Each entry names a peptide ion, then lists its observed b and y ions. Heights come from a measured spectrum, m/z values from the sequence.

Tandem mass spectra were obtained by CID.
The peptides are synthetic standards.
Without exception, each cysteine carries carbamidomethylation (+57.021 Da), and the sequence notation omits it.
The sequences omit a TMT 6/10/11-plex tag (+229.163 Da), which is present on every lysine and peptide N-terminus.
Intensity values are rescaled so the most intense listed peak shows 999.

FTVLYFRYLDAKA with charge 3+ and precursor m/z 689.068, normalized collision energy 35
377.2386: 30 b1
447.3128: 40 y2
478.2863: 30 b2
518.3500: 470 y3
533.3163: 20 y7^2
577.3547: 70 b3
578.8395: 90 b7^2
606.8505: 20 y8^2
633.3769: 100 y4
660.3711: 60 b8^2
716.9131: 50 b9^2
744.9243: 40 y10^2
746.4610: 60 y5
774.4266: 999 b10^2
794.4584: 30 y11^2
809.9452: 20 b11^2
844.9823: 110 y12^2
853.5021: 80 b5
909.5243: 100 y6
1000.5705: 20 b6

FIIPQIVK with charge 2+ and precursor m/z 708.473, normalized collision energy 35
376.2757: 120 y1
377.2386: 160 b1
475.3441: 90 y2
490.3227: 370 b2
588.4282: 50 y3
603.4067: 689 b3
716.4868: 10 y4
813.5396: 999 y5
828.5181: 30 b5
926.6236: 180 y6
941.6022: 50 b6
1039.7076: 110 y7
1040.6705: 90 b7

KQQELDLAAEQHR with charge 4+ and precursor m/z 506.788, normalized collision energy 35
175.1190: 30 y1
285.1432: 10 y4^2
294.2177: 20 b1^2
312.1779: 50 y2
320.6617: 100 y5^2
356.1803: 70 y6^2
358.2470: 20 b2^2
412.7223: 100 y7^2
422.2763: 60 b3^2
440.2365: 130 y3
470.2358: 10 y8^2
486.7976: 190 b4^2
543.3396: 60 b5^2
569.2791: 160 y4
600.8531: 999 b6^2
617.3439: 50 b12^3
640.3162: 290 y5
657.3951: 629 b7^2
692.9136: 500 b8^2
711.3533: 110 y6
728.4322: 180 b9^2
792.9535: 70 b10^2
856.9828: 40 b11^2
939.4643: 10 y8

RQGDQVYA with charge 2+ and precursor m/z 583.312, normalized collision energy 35
253.1183: 130 y2
343.6928: 999 b4^2
352.1867: 10 y3
386.2713: 50 b1
407.7221: 539 b5^2
457.2563: 619 b6^2
480.2453: 70 y4
514.3299: 20 b2
538.7880: 699 b7^2
571.3514: 30 b3
686.3783: 519 b4
814.4369: 90 b5
913.5053: 200 b6

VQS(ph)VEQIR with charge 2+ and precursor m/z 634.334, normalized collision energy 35
273.1557: 10 y4^2
288.2030: 180 y2
322.6899: 10 y5^2
329.2386: 320 b1
416.2616: 769 y3
457.2972: 290 b2
470.2184: 30 y7^2
545.3042: 559 y4
624.2955: 100 b3
644.3726: 999 y5
723.3640: 70 b4
811.3710: 140 y6
852.4066: 470 b5
980.4651: 320 b6
1093.5492: 330 b7

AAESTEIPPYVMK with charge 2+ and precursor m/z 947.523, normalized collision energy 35
301.2073: 20 b1
372.2444: 20 b2
376.2757: 40 y1
501.2870: 80 b3
507.3162: 80 y2
588.3190: 50 b4
606.3846: 60 y3
689.3668: 60 b5
769.4479: 40 y4
818.4093: 559 b6
866.5007: 90 y5
931.4934: 629 b7
963.5535: 999 y6
1028.5461: 20 b8
1076.6376: 120 y7
1205.6802: 30 y8
1288.6622: 10 b10
1306.7278: 30 y9
1387.7307: 20 b11
1393.7599: 50 y10
1518.7711: 10 b12
1522.8025: 10 y11
1593.8396: 20 y12

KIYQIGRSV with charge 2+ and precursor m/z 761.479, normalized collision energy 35
361.2194: 20 y3
418.2408: 110 y4
496.3207: 340 b4^2
531.3250: 80 y5
552.8627: 270 b5^2
581.3734: 110 b6^2
587.4281: 330 b1
659.3835: 999 y6
700.5121: 130 b2
702.9400: 310 b8^2
822.4468: 190 y7
863.5755: 120 b3
935.5309: 260 y8
991.6341: 200 b4
1104.7181: 130 b5
1161.7396: 50 b6